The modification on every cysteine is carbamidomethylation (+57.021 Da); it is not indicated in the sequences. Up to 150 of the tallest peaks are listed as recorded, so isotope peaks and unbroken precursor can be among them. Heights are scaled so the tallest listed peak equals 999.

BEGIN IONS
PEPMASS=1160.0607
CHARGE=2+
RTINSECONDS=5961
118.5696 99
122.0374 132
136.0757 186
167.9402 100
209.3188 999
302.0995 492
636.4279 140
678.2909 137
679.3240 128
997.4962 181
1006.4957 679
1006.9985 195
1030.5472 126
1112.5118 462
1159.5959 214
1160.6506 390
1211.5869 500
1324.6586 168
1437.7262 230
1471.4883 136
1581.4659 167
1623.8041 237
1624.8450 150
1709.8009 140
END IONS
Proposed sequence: GSYPGYAGELLVDATTGGSYNVK
Reliability: high, 90%
Runners-up: -
Chemical formula: C103H155N25O36
Precursor error: +0.1 ppm
Bonds covered: 8 of 22
Precursor neutral mass: 2318.107 Da
Stretches of unproven order: G1-Y3, P4-A7, G8-E9, A14-G18, S19-K23
Labelled peaks: 136.0757 = Y immonium; 678.2909 = b7-H2O; 997.4962 = y10; 1006.4957 = y20++; 1006.9985 = y20++ M+1; 1112.5118 = y11; 1211.5869 = y12; 1324.6586 = y13; 1437.7262 = y14; 1623.8041 = y16; 1709.8009 = b18

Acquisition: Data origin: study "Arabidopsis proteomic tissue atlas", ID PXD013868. The specimen is from Arabidopsis thaliana. Cleavage enzyme: trypsin. Fragment spectra were generated by HCD and measured on Q Exactive HF.